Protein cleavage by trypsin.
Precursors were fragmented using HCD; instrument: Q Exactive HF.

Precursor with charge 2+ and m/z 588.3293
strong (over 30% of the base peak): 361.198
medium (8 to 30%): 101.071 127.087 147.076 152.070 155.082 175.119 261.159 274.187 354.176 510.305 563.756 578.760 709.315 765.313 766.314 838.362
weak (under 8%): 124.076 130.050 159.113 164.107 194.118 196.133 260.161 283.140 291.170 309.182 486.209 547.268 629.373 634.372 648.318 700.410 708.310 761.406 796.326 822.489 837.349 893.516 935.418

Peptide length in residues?
Its length is 11 residues.

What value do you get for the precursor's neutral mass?
First m/z − 1.00728, then × 2: 1174.644 Da.

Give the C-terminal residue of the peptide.
Glutamine (Q)

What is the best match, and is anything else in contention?
GPQAVNVHILQ
Estimated confidence: 0.99
Alternative assignments: none

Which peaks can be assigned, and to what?
y1 = 147.076 | y2 = 260.161 | y4 = 510.305 | y7 = 822.489 | y8 = 893.516 | b2 = 155.082 | b3 = 283.140 | b4 = 354.176 | y1-NH3 = 130.050 | a2 = 127.087 | immonium Q = 101.071

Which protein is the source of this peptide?
Cold-shock protein (BSQ49_04675, A0A3Q8CYE7, Liquorilactobacillus hordei), residues 58 to 68.

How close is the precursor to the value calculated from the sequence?
Error in ppm: -1.5 (calculated m/z 588.3302).

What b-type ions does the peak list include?
b2, b3 and b4.

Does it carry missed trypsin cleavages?
No missed sites.